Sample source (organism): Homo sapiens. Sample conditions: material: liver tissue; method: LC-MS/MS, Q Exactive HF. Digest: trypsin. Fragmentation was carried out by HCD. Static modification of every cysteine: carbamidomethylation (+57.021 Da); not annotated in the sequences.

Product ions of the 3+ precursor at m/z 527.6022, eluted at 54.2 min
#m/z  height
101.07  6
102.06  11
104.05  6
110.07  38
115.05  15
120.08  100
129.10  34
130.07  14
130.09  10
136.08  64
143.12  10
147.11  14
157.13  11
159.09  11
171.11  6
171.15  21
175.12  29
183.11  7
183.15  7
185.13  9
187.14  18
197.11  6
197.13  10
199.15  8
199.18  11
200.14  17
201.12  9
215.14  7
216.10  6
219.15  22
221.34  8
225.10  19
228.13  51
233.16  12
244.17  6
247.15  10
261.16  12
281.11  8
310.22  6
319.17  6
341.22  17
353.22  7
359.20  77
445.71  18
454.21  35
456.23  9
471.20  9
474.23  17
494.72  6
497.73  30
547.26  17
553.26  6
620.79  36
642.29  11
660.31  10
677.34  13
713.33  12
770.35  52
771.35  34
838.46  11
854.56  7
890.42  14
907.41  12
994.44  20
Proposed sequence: (carb)-ALIFVSHGAGEHSGR
Match confidence: 99%
Also possible: none
Elemental formula: C68H105N23O21
Error: -0.5 ppm
Matched intensity: 53%
Source protein: Monoglyceride lipase (MGLL, Q99685)
Residues: 43-57
Taxon: Homo sapiens
Precursor neutral mass: 1579.785 Da
Order not shown by the fragments: G10-E11, S13-G14
Assignments: 175.12 -> y_1, 319.17 -> y_3, 456.23 -> y_4, 642.29 -> y_6, 713.33 -> y_7, 770.35 -> y_8, 907.41 -> y_9, 454.21 -> y_9^2, 994.44 -> y_10, 497.73 -> y_10^2, 547.26 -> y_11^2, 620.79 -> y_12^2, 677.34 -> y_13^2, 115.05 -> b_1, 228.13 -> b_2, 341.22 -> b_3, 200.14 -> a_2, 197.11 -> int(SH-28), 219.15 -> int(FV-28), 225.10 -> int(SH), 233.16 -> int(IF-28), 247.15 -> int(FV), 261.16 -> int(IF), 102.06 -> Imm-E, 110.07 -> Imm-H, 120.08 -> Imm-F